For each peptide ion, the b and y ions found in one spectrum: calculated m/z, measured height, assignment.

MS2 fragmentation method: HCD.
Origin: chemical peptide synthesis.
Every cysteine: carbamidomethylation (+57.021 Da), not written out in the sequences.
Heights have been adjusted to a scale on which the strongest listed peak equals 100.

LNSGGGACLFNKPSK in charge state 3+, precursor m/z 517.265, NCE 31
147.113,29 (y1)
228.134,27 (b2)
234.145,8 (y2)
315.166,3 (b3)
331.198,24 (y3)
497.263,8 (y8(2+))
561.292,11 (y10(2+))
573.336,11 (y5)
589.803,30 (y11(2+))
618.314,33 (y12(2+))
661.830,100 (y13(2+))
718.851,37 (y14(2+))
720.404,21 (y6)
833.488,10 (y7)
993.519,10 (y8)

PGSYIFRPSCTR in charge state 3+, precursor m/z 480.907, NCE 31
155.081,6 (b2)
175.119,5 (y1)
242.114,4 (b3)
405.177,1 (b4)
436.197,1 (y3)
462.229,5 (y7(2+))
518.771,8 (y8(2+))
600.303,9 (y9(2+))
620.282,9 (y5)
643.819,27 (y10(2+))
672.330,100 (y11(2+))

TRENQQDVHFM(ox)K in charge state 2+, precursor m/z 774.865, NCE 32
147.113,4 (y1)
294.148,26 (y2)
387.199,3 (b3)
436.696,4 (b7(2+))
441.217,29 (y3)
501.242,4 (b4)
554.760,82 (b9(2+))
578.276,15 (y4)
628.294,46 (b10(2+))
629.300,6 (b5)
677.344,20 (y5)
701.812,28 (b11(2+))
757.359,7 (b6)
872.386,100 (b7)
971.454,57 (b8)
1108.513,45 (b9)
1255.581,14 (b10)

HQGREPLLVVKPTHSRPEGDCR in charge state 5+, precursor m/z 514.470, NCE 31
175.119,8 (y1)
240.127,5 (b4(2+))
266.125,7 (b2)
304.649,8 (b5(2+))
335.150,55 (y2)
367.150,3 (y6(2+))
409.717,13 (b7(2+))
437.867,44 (y11(3+))
452.270,11 (b12(3+))
466.259,43 (b8(2+))
480.565,6 (y12(3+))
488.717,12 (y8(2+))
515.793,66 (b9(2+))
557.246,20 (y9(2+))
565.327,20 (b10(2+))
584.305,9 (y15(3+))
607.770,16 (y10(2+))
656.297,100 (y11(2+))
720.344,15 (y12(2+))
769.878,9 (y13(2+))
819.412,7 (y14(2+))
931.511,5 (b8)
1030.579,8 (b9)
1031.569,5 (b18(2+))

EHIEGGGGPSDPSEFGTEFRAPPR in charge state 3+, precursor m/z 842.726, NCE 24
175.119,2 (y1)
267.109,60 (b2)
369.224,2 (y3)
372.219,3 (y6(2+))
380.193,45 (b3)
440.262,2 (y4)
509.235,17 (b4)
566.257,5 (b5)
589.309,5 (y10(2+))
623.278,4 (b6)
680.300,5 (b7)
697.347,2 (y12(2+))
737.321,8 (b8)
745.873,100 (y13(2+))
895.429,16 (y16(2+))
923.940,12 (y17(2+))
952.450,20 (y18(2+))
980.961,19 (y19(2+))
1009.472,62 (y20(2+))
1036.433,16 (b11)
1073.993,72 (y21(2+))
1130.535,50 (y22(2+))
1490.739,4 (y13)

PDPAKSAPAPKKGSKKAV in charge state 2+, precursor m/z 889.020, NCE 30
213.087,6 (b2)
310.140,3 (b3)
317.218,8 (y3)
381.177,8 (b4)
509.272,7 (b5)
589.367,4 (y6)
596.304,2 (b6)
667.341,13 (b7)
698.935,3 (y14(2+))
717.462,2 (y7)
730.915,4 (b15(2+))
782.980,100 (y16(2+))
794.962,17 (b16(2+))
830.481,10 (b17(2+))
840.494,6 (y17(2+))
942.609,8 (y9)
1013.647,2 (y10)
1110.699,31 (y11)
1181.736,8 (y12)
1188.674,2 (b12)
1268.769,17 (y13)